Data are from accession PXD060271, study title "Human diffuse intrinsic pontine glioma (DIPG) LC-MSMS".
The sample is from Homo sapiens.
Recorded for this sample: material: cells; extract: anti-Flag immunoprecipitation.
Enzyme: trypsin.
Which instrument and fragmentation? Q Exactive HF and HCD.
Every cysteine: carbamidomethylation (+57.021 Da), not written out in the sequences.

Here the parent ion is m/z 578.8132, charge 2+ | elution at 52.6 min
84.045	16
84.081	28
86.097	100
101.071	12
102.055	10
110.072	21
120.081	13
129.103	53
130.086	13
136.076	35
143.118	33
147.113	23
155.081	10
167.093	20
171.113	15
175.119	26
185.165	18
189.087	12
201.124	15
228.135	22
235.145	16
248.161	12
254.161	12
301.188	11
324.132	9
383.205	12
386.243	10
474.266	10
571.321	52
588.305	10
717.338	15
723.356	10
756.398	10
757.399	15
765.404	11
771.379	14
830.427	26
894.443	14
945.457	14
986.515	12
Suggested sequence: VAGVLEDSPAAK - 99%
Modifications: none; Formula: C50H85N13O18; Theoretical neutral mass: 1155.6136 Da; Explained intensity: 51%; Bond coverage: 7 of 11; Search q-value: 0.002; Source protein: Tight junction protein 1 (TJP1, Q07157); Location: 447-458; Neutral mass: 1155.612 Da
Matched peaks: 84.045 immonium E-18, 84.081 immonium K-17, 86.097 immonium L/I, 102.055 immonium E, 129.103 y1-18, 130.086 y1-17, 143.118 a2, 147.113 y1, 171.113 b2, 201.124 y2-17, 228.135 b3, 386.243 y4, 588.305 y6, 717.338 y7, 830.427 y8, 986.515 y10